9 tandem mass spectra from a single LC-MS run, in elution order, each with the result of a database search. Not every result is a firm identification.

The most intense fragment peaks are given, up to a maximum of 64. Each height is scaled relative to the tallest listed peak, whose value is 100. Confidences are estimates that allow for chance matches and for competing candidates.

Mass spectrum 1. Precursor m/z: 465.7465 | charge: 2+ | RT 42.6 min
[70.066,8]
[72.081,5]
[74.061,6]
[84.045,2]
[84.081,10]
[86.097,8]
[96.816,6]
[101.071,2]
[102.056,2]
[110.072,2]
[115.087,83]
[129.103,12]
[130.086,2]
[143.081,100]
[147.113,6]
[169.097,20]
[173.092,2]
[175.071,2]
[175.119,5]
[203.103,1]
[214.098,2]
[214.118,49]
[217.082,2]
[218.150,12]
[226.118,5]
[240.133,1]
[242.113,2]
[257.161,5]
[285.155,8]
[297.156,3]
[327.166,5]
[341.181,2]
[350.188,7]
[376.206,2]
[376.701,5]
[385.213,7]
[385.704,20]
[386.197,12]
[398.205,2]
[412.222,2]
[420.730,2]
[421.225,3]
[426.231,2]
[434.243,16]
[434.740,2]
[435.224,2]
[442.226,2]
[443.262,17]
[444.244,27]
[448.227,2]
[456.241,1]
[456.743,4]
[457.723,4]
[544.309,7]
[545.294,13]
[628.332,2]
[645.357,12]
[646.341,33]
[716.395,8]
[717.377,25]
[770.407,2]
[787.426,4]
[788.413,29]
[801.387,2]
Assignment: AAAATTPQ[+0.9840]AK (prob. 95%)
PTMs: deamidation on Q8; Explained intensity: 72%; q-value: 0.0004; Residues the ladder does not order: P7-Q8
Peak identities:
143.081  b2
115.087  a2
214.118  b3
646.341  y6
788.413  y8
444.244  y4
717.377  y7
385.704  y8-18^2+
545.294  y5
218.150  y2
129.103  y1-18
84.081  K-17 immonium
70.066  P immonium
285.155  b4
350.188  y7-18^2+
147.113  y1
74.061  T immonium
257.161  a4
456.743  precursor-18^2+
421.225  y9-18^2+
130.086  y1-17
426.231  y4-18
770.407  y8-18
628.332  y6-18
173.092  internal AT
203.103  internal TT

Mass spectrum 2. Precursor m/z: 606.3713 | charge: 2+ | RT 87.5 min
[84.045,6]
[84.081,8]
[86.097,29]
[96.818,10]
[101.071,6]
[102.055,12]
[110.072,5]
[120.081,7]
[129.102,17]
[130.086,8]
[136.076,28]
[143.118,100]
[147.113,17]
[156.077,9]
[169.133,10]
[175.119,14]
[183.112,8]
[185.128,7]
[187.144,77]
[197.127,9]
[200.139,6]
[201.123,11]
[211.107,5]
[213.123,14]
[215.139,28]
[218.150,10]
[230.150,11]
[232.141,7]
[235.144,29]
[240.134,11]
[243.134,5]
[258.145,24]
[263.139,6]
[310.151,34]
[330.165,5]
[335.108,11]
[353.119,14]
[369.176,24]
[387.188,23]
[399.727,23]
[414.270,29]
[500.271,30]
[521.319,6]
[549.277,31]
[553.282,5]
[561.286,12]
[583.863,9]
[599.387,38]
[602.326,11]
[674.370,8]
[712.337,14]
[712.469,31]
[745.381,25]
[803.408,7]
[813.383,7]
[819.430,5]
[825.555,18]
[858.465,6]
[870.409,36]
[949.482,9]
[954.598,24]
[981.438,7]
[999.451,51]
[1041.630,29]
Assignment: [+57.0215]-LSELLGKPVAK (prob. 85%)
PTMs: carbamidomethylation on the N-terminus; Explained intensity: 51%; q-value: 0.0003; Residues the ladder does not order: G6-K7, P8-V9
Peak identities:
143.118  a1
599.387  y6
712.469  y7
500.271  b4
86.097  L/I immonium
1041.630  y10
414.270  y4
215.139  internal EL-28
954.598  y9
369.176  b3-18
258.145  b2
387.188  b3
825.555  y8
129.102  y1-18
147.113  y1
102.055  E immonium
230.150  a2
201.123  y2-17
240.134  b2-18
169.133  internal PV-28
218.150  y2
197.127  internal PV
84.081  K-17 immonium
130.086  y1-17
200.139  y2-18
84.045  E-18 immonium
521.319  y10^2+
330.165  internal SEL
243.134  internal EL

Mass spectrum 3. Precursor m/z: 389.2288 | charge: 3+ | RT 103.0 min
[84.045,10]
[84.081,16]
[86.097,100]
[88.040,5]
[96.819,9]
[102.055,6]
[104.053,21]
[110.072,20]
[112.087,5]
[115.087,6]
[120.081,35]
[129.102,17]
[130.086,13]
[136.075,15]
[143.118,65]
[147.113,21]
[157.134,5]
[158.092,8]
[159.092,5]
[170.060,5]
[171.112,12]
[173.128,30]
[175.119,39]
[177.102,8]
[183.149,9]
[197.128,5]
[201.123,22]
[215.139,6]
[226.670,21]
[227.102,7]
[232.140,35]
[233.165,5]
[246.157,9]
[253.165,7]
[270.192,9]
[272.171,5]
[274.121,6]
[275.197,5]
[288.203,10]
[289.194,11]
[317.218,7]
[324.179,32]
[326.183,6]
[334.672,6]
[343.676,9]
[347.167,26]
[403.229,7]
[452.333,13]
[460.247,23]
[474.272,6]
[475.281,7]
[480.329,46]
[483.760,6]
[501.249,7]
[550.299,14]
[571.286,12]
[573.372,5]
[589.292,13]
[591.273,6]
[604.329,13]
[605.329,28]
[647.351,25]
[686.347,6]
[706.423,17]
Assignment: LRPLPELDGR (prob. 99%)
PTMs: none; Explained intensity: 41%; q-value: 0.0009; Peptide ends: one end was not made by the enzyme; Residues the ladder does not order: L1-R2, P3-L4
Peak identities:
86.097  L/I immonium
480.329  b4
175.119  y1
232.140  y2
347.167  y3
460.247  y4
706.423  b6
589.292  y5
452.333  a4
571.286  y5-18
289.194  b5^2+
84.045  E-18 immonium
343.676  y6^2+
270.192  b2
158.092  y1-17
253.165  b2-17
102.055  E immonium
686.347  y6
334.672  y6-18^2+
112.087  R-17 immonium
88.040  D immonium

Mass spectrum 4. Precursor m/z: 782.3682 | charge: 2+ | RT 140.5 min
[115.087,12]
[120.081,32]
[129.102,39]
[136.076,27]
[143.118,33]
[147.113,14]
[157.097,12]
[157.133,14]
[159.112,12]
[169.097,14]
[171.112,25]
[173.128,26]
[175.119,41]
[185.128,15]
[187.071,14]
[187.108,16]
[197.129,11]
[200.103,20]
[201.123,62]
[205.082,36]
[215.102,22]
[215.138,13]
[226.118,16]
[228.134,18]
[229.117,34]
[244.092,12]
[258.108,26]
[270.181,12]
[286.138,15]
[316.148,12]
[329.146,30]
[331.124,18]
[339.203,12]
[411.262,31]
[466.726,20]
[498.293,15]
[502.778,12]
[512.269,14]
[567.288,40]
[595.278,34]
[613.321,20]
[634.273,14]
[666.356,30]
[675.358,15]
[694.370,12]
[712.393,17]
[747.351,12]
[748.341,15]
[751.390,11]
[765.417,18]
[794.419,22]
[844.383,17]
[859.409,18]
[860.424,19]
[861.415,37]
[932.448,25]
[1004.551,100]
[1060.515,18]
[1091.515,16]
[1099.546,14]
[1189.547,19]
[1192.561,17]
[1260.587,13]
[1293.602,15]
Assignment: LAGNYDQVAQEAVDA (prob. 99%)
PTMs: none; Explained intensity: 18%; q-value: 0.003; Peptide ends: one end was not made by the enzyme; Residues the ladder does not order: L1-A2, G3-V8, D14-A15
Peak identities:
861.415  b8
205.082  y2
136.076  Y immonium
932.448  b9
1189.547  b11
1060.515  b10
844.383  b8-17
286.138  y3-18
185.128  b2
157.133  a2
187.071  y2-18
1260.587  b12

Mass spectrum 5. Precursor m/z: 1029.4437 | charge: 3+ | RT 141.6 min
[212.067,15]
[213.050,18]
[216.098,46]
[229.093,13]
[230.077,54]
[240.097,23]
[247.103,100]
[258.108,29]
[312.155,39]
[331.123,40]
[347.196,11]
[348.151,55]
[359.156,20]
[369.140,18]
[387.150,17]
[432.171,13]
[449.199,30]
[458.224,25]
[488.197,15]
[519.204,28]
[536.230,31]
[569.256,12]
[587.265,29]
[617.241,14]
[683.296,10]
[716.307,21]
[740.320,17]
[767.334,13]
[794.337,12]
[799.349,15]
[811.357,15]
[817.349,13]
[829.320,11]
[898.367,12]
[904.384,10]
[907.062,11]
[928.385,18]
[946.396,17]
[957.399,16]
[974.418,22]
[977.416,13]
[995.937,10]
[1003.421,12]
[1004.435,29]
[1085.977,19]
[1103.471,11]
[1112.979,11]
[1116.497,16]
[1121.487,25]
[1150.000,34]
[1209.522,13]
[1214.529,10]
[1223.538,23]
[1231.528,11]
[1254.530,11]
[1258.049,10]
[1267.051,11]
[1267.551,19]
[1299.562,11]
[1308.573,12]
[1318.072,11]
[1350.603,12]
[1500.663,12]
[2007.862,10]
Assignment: VTEQEETEGLDIGEH[+57.0215]GMEAYAGFSTTNN (prob. 40%); else VTEQEETEGLDIGEHGM[+57.0215]EAYAGFSTTNN (prob. 15%); else VTEQEETEGLDIGE[+57.0215]HGMEAYAGFSTTNN (prob. 15%)
Same sequence; the site is what is uncertain.
Peak identities (top candidate):
247.103  y2
348.151  y3
230.077  y2-17
216.098  internal TN
331.123  y3-17
312.155  b3-18
536.230  y5
449.199  y4
587.265  b5
258.108  internal EQ
519.204  y5-17
458.224  b4
240.097  internal EQ-18
974.418  y9
716.307  b6
359.156  internal TEQ
1267.551  b23-18^2+ 13C
369.140  internal EQE-18
740.320  y7
946.396  b8
387.150  internal EQE
957.399  y9-17
1116.497  b10
799.349  b7-18
811.357  y8
488.197  internal TEQE
432.171  y4-17
817.349  b7
229.093  y2-18
1003.421  b9
794.337  y8-17
569.256  b5-18
1231.528  b11
1267.051  b23-18^2+
683.296  y6

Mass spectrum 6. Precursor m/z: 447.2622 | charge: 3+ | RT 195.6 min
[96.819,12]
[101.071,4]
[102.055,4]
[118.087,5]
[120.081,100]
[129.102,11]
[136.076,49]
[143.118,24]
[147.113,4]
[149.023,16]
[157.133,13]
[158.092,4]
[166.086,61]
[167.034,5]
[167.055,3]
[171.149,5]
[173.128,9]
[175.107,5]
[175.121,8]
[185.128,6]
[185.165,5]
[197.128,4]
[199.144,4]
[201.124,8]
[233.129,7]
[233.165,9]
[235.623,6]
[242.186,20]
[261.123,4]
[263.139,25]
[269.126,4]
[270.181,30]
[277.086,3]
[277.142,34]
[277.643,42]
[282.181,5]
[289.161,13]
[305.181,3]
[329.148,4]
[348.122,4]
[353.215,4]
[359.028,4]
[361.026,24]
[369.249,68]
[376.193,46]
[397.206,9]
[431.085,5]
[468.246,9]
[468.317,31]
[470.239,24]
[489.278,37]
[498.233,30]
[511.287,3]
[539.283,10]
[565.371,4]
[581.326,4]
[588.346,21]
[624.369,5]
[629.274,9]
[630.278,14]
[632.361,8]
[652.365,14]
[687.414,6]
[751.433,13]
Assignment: APLADAIVVLSGGR isolated at M+1 (prob. 99%)
PTMs: none; Explained intensity: 20%; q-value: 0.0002; Residues the ladder does not order: A1-L3
Peak identities:
376.193  y4
489.278  y5
588.346  y6
652.365  b7
289.161  y3
751.433  b8
539.283  b6
468.246  b5
175.121  y1
687.414  y7
624.369  a7
282.181  b3
353.215  b4
158.092  y1-17
511.287  a6

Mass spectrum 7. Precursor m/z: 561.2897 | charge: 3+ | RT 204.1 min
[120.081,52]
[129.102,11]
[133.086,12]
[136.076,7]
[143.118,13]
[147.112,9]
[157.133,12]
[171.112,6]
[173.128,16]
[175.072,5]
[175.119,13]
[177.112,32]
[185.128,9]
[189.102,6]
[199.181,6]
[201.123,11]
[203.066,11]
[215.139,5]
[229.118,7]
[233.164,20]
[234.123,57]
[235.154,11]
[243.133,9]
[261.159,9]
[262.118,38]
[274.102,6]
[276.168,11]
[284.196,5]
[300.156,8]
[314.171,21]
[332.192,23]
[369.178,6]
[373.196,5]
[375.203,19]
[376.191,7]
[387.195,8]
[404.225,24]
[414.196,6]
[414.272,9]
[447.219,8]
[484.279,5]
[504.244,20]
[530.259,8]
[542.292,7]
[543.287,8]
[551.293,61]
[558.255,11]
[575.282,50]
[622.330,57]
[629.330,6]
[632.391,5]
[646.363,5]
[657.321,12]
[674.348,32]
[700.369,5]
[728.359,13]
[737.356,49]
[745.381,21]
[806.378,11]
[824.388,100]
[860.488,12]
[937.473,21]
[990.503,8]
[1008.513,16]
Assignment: [+57.0215]-GFIEAVALSDAFQTR (prob. 65%)
Peak identities:
824.388  y7
551.293  y4
622.330  y5
234.123  a2
120.081  F immonium
575.282  b5
737.356  y6
262.118  b2
674.348  b6
404.225  y3
314.171  internal IEA
745.381  b7
937.473  y8
504.244  b4
233.164  internal FI-28
375.203  b3
1008.513  y9
173.128  internal LS-28
143.118  internal AV-28
175.119  y1
157.133  internal AL-28
201.123  internal LS
203.066  internal SD
276.168  y2
806.378  y7-18
261.159  internal FI
185.128  internal AL
243.133  internal IE
300.156  internal EAV
990.503  y9-18
387.195  y3-17
274.102  internal SDA
171.112  internal AV
369.178  y6^2+
175.072  internal SD-28
284.196  internal VAL
215.139  internal IE-28

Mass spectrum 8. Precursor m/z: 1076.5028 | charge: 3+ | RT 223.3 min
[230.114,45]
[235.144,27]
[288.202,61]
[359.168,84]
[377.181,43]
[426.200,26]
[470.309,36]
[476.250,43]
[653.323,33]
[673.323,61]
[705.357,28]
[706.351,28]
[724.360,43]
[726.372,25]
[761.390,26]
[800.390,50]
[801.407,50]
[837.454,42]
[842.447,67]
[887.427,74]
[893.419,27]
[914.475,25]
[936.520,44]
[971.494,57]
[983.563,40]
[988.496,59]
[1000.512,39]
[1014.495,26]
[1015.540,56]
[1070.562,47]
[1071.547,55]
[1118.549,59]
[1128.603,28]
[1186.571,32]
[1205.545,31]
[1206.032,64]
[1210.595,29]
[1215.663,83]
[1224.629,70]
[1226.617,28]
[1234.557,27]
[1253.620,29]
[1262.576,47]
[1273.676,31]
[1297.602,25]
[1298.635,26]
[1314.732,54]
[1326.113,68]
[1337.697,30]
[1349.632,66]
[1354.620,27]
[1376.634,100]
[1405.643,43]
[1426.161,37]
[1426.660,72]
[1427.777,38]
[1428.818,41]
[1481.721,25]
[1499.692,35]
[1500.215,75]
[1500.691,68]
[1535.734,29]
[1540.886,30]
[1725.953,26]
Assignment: [+57.0215]-ATFVTGAINSEDDADKSVYDALSFSYDLR (prob. 70%)
Peak identities:
1376.634  y25^2+
359.168  b3-18
887.427  y7
1426.660  y26^2+ 13C
1326.113  y24^2+
1349.632  y11
1206.032  b23-17^2+
288.202  y2
1071.547  y9
800.390  y6
230.114  b2
377.181  b3
476.250  b4
1000.512  y8
1426.161  y26^2+
1499.692  y27^2+
653.323  y5
1186.571  y10
1205.545  y21^2+
1535.734  y13
705.357  b7
1297.602  y23^2+
914.475  b9-18

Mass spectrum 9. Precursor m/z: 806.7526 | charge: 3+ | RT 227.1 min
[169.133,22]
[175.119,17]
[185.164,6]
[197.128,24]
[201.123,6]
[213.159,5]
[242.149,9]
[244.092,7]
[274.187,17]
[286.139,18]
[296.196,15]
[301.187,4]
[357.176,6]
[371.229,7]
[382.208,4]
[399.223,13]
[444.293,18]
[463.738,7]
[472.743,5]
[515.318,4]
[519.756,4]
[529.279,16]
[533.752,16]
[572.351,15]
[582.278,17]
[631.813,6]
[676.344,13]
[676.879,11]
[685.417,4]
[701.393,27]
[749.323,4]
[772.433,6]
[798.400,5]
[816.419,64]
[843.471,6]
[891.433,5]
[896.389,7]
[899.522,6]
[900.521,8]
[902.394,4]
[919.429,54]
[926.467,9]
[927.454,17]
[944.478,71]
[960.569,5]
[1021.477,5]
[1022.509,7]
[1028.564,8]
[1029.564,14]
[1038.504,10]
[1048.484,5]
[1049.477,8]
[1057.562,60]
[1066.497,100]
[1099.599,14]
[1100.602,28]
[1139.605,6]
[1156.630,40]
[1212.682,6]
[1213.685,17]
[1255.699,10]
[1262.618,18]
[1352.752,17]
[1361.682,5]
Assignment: [+57.0215]-LPNFFENFPVVLQDEQGIVR (prob. 30%)
Peak identities:
1066.497  b8
944.478  y8
816.419  y7
1057.562  y9
919.429  b7
1156.630  y10
701.393  y6
197.128  internal PV
169.133  internal PV-28
444.293  y4
1262.618  b10
927.454  y8-17
274.187  y2
1352.752  y12
175.119  y1
529.279  b4
572.351  y5
296.196  internal PVV
676.344  b5
676.879  y12^2+
1038.504  a8
1255.699  y11
926.467  y8-18
242.149  internal LQ
1049.477  b8-17
463.738  y8-18^2+
244.092  internal EN
185.164  internal VL-28
357.176  internal LQD
1139.605  y10-17
1048.484  b8-18
213.159  internal VL
891.433  a7
1361.682  b11
472.743  y8^2+
902.394  b7-17
382.208  b3
749.323  internal PNFFEN

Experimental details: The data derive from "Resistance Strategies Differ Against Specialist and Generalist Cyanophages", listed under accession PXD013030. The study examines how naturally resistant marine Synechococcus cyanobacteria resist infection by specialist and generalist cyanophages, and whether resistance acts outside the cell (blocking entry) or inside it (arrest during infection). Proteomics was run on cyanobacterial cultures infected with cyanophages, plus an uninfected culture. Sample details: organism: Synechococcus; treatment: cyanophage infection. The peptides result from digestion with trypsin. MS2 spectra: HCD, acquired on Q Exactive.